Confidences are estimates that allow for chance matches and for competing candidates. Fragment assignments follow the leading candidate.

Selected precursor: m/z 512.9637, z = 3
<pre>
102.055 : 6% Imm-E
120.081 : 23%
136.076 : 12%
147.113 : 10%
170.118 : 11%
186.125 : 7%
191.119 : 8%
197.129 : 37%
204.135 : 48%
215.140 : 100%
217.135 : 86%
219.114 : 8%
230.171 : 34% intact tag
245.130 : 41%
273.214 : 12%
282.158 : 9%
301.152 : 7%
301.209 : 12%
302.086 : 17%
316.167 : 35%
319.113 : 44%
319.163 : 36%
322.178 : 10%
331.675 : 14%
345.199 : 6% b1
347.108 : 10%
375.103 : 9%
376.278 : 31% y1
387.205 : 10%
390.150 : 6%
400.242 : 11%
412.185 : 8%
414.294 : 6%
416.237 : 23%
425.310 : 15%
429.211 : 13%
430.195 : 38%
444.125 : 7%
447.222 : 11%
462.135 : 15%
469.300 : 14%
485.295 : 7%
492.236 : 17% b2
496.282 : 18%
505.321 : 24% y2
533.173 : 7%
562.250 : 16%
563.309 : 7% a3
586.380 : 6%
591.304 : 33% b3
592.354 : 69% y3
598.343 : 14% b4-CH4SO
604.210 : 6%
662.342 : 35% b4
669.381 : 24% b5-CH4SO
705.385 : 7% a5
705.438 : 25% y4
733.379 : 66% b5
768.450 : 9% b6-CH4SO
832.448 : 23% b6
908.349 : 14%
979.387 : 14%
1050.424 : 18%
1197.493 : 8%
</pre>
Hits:
  [TMT6plex]-DM[Oxidation]VAAVLSEK[TMT6plex] (confidence 99%)
Molecular formula: C61[13C]8H119N13[15N]2O21S
Precursor error: +3.8 ppm
Bonds covered: 9 of 9
Source protein: UDP-N-acetylmuramoyl-tripeptide--D-alanyl-D-alanine ligase (murF, B8FT60)
Residues: 124-133
Species: Desulfitobacterium hafniense
Neutral mass: 1535.869 Da
Order not fixed by the main ion series: none

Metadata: Taxonomy: Desulfitobacterium hafniense DCB-2. The digestion used trypsin. Spectra were recorded on Orbitrap Fusion Lumos using HCD fragmentation.